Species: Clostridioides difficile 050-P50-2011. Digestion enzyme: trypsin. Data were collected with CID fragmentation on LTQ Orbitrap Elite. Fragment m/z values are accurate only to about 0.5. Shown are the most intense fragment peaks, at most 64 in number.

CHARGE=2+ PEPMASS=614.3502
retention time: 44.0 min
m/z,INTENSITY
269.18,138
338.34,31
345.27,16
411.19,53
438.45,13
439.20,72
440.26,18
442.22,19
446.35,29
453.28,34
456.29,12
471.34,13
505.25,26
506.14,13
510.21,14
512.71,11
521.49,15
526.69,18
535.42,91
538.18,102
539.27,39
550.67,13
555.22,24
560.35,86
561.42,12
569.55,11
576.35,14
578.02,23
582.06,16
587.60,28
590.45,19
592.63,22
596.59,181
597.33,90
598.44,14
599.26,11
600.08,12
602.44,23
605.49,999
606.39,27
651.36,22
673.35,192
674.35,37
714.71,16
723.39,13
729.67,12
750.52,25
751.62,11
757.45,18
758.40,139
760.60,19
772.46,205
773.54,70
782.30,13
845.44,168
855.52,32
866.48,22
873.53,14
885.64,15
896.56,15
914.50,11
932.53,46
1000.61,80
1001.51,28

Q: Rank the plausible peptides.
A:
1. QVDIVINTPTK: 0.99

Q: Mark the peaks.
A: {"605.49": "prec-H2O^2", "772.46": "y7", "673.35": "y6", "538.18": "b5-NH3", "560.35": "y5", "1000.61": "y9", "439.20": "b4-NH3", "773.54": "y7 13C", "539.27": "b5-NH3 13C", "674.35": "y6 13C", "855.52": "a8", "446.35": "y4", "1001.51": "y9 13C", "555.22": "b5", "866.48": "b8-NH3", "651.36": "b6-NH3", "440.26": "b4-NH3 13C", "561.42": "y5 13C"}

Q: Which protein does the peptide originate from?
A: Carbamoyl phosphate synthase large chain (carB1, A0AB74QDT2), residues 1006 to 1016 (not unique: other genes encoding it, 4).

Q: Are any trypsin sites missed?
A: The peptide contains none.

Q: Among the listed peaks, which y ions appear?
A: y4, y5, y6, y7 and y9.